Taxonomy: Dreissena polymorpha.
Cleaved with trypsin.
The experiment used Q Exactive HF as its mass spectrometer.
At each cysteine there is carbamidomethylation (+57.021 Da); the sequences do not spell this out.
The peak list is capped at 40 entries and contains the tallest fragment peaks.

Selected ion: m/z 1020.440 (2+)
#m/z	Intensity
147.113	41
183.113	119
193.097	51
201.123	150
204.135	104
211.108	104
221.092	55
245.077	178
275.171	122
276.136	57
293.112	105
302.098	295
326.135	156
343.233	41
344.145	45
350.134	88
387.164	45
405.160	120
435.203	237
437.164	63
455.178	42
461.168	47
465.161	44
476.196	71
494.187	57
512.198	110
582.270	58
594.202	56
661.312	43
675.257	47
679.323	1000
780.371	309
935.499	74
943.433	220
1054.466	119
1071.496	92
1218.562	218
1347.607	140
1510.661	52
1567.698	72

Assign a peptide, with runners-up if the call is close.
EVDEGYEFQYTPFCAGK, probability 99%

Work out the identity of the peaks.
147.113: y1, 193.097: internal-GY-CO, 201.123: a2, 204.135: y2, 211.108: b2-H2O, 221.092: internal-GY, 245.077: internal-DE, 275.171: y3, 276.136: internal-FQ, 293.112: internal-YE, 302.098: internal-DEG, 326.135: b3-H2O, 344.145: b3, 350.134: internal-EGY, 405.160: internal-PFC, 435.203: y4, 455.178: b4-H2O, 465.161: internal-DEGY, 476.196: internal-PFCA, 512.198: b5-H2O, 582.270: y5, 675.257: b6-H2O, 679.323: y6, 780.371: y7, 943.433: y8, 1054.466: y9-NH3, 1071.496: y9, 1218.562: y10, 1347.607: y11, 1510.661: y12, 1567.698: y13

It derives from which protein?
Filamin-A (DPMN_032751, A0A9D4RKE0), residues 685 to 701.

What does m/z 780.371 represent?
The peak at m/z 780.371 belongs to y7, i.e. the last 7 residues (TPFCAGK), charge 1+.

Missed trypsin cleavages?
No.